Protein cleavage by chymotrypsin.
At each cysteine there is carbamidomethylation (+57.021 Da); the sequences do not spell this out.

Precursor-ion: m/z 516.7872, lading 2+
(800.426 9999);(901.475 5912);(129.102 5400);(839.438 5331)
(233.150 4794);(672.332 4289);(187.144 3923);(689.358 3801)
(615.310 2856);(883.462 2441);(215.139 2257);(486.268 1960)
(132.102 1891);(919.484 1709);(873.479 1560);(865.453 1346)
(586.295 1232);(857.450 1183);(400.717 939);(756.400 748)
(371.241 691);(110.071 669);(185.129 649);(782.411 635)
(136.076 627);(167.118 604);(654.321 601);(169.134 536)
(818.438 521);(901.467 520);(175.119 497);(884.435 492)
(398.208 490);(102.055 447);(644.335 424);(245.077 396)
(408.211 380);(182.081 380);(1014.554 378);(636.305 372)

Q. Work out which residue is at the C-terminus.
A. L/I = leucine or isoleucine.

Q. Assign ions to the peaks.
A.
132.102 → y1
233.150 → y2
818.438 → y7
215.139 → b2
371.241 → b3
486.268 → b4
615.310 → b5
672.332 → b6
800.426 → b7
400.717 → b7^2
901.475 → b8
654.321 → b6-H2O
782.411 → b7-H2O
883.462 → b8-H2O
187.144 → a2
644.335 → a6
873.479 → a8
245.077 → internal DE
102.055 → E immonium

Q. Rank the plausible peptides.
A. {"TLRDEGKTI": "99%"}

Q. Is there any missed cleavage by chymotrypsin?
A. 1; cleavage was missed after L2.

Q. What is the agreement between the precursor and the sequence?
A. The theoretical m/z is 516.7878, which gives an error of -1.2 ppm.

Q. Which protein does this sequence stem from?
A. Tr-type G domain-containing protein (erfa-3, O45622), residues 514 to 522.

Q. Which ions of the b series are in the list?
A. b2, b3, b4, b5, b6, b7 and b8.